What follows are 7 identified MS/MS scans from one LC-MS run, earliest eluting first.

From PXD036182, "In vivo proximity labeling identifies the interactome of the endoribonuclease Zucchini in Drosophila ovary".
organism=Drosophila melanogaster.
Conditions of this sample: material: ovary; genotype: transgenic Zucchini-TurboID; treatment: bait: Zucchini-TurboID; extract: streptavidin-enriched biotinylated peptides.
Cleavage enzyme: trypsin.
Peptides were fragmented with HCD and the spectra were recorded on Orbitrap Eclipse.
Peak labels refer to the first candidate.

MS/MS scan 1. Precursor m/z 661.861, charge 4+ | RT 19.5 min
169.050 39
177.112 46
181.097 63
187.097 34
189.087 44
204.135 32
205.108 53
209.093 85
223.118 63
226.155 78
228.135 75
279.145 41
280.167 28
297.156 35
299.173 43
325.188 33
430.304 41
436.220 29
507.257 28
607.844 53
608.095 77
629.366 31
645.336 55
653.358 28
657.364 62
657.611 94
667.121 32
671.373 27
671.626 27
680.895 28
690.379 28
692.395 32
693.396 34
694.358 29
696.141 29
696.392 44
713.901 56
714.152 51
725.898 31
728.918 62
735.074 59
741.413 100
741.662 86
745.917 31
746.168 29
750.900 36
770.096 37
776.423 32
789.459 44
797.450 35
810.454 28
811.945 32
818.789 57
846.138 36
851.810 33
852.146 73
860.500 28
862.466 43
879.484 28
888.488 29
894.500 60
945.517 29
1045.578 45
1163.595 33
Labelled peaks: {"y2 +GK": 204.135, "y7": 789.459, "y8 +A": 860.500, "y10 +GQ": 1045.578, "y12^2 +LV": 629.366, "y13^2 +Q": 693.396, "y14^2 +A": 728.918, "y15^2 +H": 797.450, "y20^3": 735.074, "y22^4 +PK": 607.844, "b8": 888.488, "b12^2": 694.358, "b13^2 +L": 750.900, "a2": 189.087, "prec-H2O^4": 657.364, "prec-NH3^4": 657.611, "y22^4 iso1": 608.095}
Plausible peptides: {"DTPKYGLIYHAQLVGQASQKNKGK": "good"}
Share of listed intensity explained: 28%; Cleavages seen: 12 of 23

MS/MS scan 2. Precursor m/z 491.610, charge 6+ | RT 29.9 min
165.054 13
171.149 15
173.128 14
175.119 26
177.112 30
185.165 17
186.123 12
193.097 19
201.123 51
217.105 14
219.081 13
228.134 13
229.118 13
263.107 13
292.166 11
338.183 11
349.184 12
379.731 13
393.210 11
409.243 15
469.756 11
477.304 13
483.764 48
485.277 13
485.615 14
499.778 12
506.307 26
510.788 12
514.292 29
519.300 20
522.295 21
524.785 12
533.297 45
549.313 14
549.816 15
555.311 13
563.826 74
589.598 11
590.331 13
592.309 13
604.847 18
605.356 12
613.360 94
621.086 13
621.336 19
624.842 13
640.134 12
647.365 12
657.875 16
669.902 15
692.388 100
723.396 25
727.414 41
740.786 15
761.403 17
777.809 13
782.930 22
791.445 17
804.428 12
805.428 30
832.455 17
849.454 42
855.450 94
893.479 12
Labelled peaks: {"y9^2": 514.292, "y10^2 +V": 563.826, "y11^2 +V": 613.360, "y11^3": 409.243, "y12^2 +I": 669.902, "y13^2 +D": 727.414, "y13^3": 485.277, "y14^2 +Q": 791.445, "b8^2": 483.764, "b9^2 +V": 533.297, "y10-NH3^2": 555.311, "y11-NH3^2": 604.847, "y14-NH3^2": 782.930, "b9-NH3^2": 524.785, "int. VAG": 228.134, "y13^3 iso1": 485.615}
Plausible peptides: {"IC(cam)HKISINVLNAQDIVVAGRSRQPQK": "good"}
Share of listed intensity explained: 33%; Cleavages seen: 8 of 25

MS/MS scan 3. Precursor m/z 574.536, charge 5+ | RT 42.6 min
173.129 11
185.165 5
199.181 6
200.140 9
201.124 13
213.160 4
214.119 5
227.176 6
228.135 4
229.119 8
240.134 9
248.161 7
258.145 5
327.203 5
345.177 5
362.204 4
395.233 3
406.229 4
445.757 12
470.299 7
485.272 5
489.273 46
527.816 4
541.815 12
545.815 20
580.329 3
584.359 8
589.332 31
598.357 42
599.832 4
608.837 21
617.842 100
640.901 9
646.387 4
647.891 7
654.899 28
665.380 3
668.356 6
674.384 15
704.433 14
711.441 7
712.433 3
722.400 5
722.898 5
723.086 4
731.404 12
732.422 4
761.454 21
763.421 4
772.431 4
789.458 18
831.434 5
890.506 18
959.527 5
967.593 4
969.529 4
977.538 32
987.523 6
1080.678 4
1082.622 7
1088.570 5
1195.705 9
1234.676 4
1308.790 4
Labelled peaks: {"y2 +TK": 248.161, "y4 +SA": 406.229, "y8": 789.458, "y8^2": 395.233, "y9 +T": 890.506, "y9^2": 445.757, "y10 +S": 977.538, "y10^2": 489.273, "y11^2 +L": 545.815, "y12^2 +S": 589.332, "y13 +G": 1234.676, "y13^2": 617.842, "y14^2 +I": 674.384, "y15^2 +N": 731.404, "b2 +VE": 229.119, "b4 +KL": 470.299, "b5 +Q": 598.357, "b8 +KNE": 969.529, "b8^2": 485.272, "b9 +I": 1082.622, "b9^2": 541.815, "b10 +L": 1195.705, "b11 +L": 1308.790, "b11^2": 654.899, "b12^2 +V": 704.433, "b13^2 +N": 761.454, "y8-NH3": 772.431, "y10-H2O": 959.527, "y12-H2O^2": 580.329, "y13-H2O^2": 608.837, "y14-H2O^2": 665.380, "y15-H2O^2": 722.400, "y15-NH3^2": 722.898, "b11-NH3^2": 646.387, "a2": 201.124, "int. LV-CO": 185.165, "int. IL-CO": 199.181, "int. NI-CO": 200.140, "int. LV": 213.160, "int. VN": 214.119, "int. IL": 227.176, "int. NI": 228.135, "int. EK-H2O": 240.134, "int. EK": 258.145, "int. LVN": 327.203, "int. GSLS": 345.177}
Plausible peptides: {"VEKLQKNEILLVNIGSLSTGGRISATK": "firm"}
Share of listed intensity explained: 86%; Cleavages seen: 17 of 26; Organism: Drosophila melanogaster

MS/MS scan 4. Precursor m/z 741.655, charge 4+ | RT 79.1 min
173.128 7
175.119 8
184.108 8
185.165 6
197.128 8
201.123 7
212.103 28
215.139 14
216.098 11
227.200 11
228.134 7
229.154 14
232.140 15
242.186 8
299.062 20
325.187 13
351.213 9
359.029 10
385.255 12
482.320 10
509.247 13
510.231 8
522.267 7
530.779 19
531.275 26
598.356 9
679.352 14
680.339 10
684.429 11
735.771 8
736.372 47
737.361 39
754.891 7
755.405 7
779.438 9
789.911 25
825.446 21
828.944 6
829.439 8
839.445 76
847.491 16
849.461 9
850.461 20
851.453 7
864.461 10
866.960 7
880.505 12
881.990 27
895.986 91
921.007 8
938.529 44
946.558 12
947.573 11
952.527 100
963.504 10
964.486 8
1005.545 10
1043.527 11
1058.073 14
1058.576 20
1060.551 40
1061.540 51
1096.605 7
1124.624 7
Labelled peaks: {"y1 +R": 175.119, "y2 +G": 232.140, "y4 +YN": 509.247, "y6 +GI": 679.352, "y7 +G": 736.372, "y8 +L": 849.461, "y9 +N": 963.504, "y10 +P": 1060.551, "y10^2": 530.779, "b15^2": 789.911, "b16^2 +V": 839.445, "b17^2 +I": 895.986, "b18^2 +L": 952.527, "b20^2 +PN": 1058.073, "y10-NH3": 1043.527, "y10-NH3^2": 522.267, "int. PN-CO": 184.108, "int. PN": 212.103, "int. NI": 228.134, "int. LPN": 325.187, "b20^2 iso1": 1058.576}
Plausible peptides: {"(ac)-ADRPC(cam)AGNILRIAGAVILPNLGGIYNGR": "good"}
Share of listed intensity explained: 50%; Cleavages seen: 11 of 27; Organism: Drosophila melanogaster

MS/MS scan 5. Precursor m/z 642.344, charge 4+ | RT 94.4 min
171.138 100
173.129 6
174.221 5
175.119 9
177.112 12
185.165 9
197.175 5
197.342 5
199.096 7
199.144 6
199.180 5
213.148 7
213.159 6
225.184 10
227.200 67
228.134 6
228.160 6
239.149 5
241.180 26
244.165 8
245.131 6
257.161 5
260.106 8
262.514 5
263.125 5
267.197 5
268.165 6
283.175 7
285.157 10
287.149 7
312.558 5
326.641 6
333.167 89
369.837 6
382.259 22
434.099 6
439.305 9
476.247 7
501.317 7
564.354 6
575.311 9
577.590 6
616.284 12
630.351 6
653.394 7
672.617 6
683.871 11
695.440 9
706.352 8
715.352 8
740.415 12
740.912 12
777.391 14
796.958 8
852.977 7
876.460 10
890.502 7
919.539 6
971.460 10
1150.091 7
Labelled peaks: {"y2 +PK": 244.165, "y4 +RT": 501.317, "y5 +E": 630.351, "y7 +FL": 890.502, "y11^2": 683.871, "y12^2 +I": 740.415, "y13^2 +I": 796.958, "b5": 616.284, "b6 +V": 715.352, "y12^2 iso1": 740.912}
Plausible peptides: {"NKQNMVMQIISEFIFLERTPK": "good"}
Share of listed intensity explained: 13%; Cleavages seen: 9 of 20; Organism: Drosophila melanogaster

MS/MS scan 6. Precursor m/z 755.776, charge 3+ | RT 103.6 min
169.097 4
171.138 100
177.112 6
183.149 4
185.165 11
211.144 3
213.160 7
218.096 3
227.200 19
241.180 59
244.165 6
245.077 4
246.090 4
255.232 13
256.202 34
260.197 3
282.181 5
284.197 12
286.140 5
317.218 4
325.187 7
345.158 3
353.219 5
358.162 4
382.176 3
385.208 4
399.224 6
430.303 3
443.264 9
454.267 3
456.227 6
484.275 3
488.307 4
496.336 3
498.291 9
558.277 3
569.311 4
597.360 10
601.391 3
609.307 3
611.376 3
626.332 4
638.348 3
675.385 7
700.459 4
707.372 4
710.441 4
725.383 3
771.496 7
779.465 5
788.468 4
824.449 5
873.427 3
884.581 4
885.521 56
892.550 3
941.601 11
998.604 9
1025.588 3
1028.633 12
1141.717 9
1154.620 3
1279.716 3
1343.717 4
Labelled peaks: {"y2 +IK": 260.197, "y3 +G": 317.218, "y4 +I": 430.303, "y6 +NM": 675.385, "y7 +L": 788.468, "y8 +P": 885.521, "y8^2": 443.264, "y9 +L": 998.604, "b2 +IV": 213.160, "b5 +VDA": 498.291, "b6 +V": 597.360, "b7 +L": 710.441, "b10 +SLD": 1025.588, "b11 +E": 1154.620, "b8-H2O": 779.465, "b9-H2O": 892.550, "a2": 185.165, "int. AVL": 284.197, "int. VDA": 286.140, "int. PLN": 325.187, "int. LDE": 358.162, "int. VVDA": 385.208, "int. DAVL": 399.224, "int. PLNM": 456.227, "int. PLNMI": 569.311, "int. PLNMIG": 626.332}
Plausible peptides: {"IVVDAVLSLDELLPLNMIGIK": "firm"}
Share of listed intensity explained: 35%; Cleavages seen: 13 of 20; Organism: Drosophila melanogaster

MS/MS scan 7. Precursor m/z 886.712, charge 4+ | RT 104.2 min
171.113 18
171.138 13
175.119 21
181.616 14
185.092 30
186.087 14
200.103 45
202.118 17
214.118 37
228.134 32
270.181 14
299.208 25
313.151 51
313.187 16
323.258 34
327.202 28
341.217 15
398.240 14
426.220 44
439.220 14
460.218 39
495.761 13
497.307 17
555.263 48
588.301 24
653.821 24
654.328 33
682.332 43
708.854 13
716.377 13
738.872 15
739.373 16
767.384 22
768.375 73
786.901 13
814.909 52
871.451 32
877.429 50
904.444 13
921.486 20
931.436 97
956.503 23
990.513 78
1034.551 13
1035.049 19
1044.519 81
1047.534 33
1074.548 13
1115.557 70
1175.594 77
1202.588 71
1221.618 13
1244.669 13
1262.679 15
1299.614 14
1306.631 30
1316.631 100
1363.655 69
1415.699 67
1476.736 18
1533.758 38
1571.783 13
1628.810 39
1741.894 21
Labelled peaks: {"y1 +R": 175.119, "y4 +GGH": 426.220, "y5 +E": 555.263, "y6 +V": 654.328, "y7 +N": 768.375, "y8 +Y": 931.436, "y9 +L": 1044.519, "y10 +A": 1115.557, "y11 +S": 1202.588, "y12 +N": 1316.631, "y13 +V": 1415.699, "y15 +GV": 1571.783, "y16 +G": 1628.810, "y16^2": 814.909, "y17 +L": 1741.894, "y17^2": 871.451, "y19^2 +AV": 956.503, "y21^2 +GV": 1034.551, "b2 +(ac)-AA": 185.092, "b3 +Q": 313.151, "b4 +F": 460.218, "b7 +FNR": 877.429, "b7^2": 439.220, "b8 +I": 990.513, "b8^2": 495.761, "b9 +G": 1047.534, "b10 +Q": 1175.594, "b10^2": 588.301, "b11 +M": 1306.631, "b11^2": 653.821, "b12 +G": 1363.655, "b12^2": 682.332, "b13 +L": 1476.736, "b13^2": 738.872, "b14 +G": 1533.758, "b14^2": 767.384, "y12-NH3": 1299.614, "int. IG": 171.113, "int. GQ": 186.087, "int. AQ": 200.103, "int. VN": 214.118, "int. GLG": 228.134, "int. LGV": 270.181, "int. VVN": 313.187, "int. GLGV": 327.202, "int. LGVA": 341.217, "b13^2 iso1": 739.373, "y21^2 iso1": 1035.049}
Plausible peptides: {"(ac)-AAQFFNRIGQMGLGVAVLGGVVNSALYNVEGGHR": "firm"}
Share of listed intensity explained: 88%; Cleavages seen: 26 of 33; Organism: Drosophila melanogaster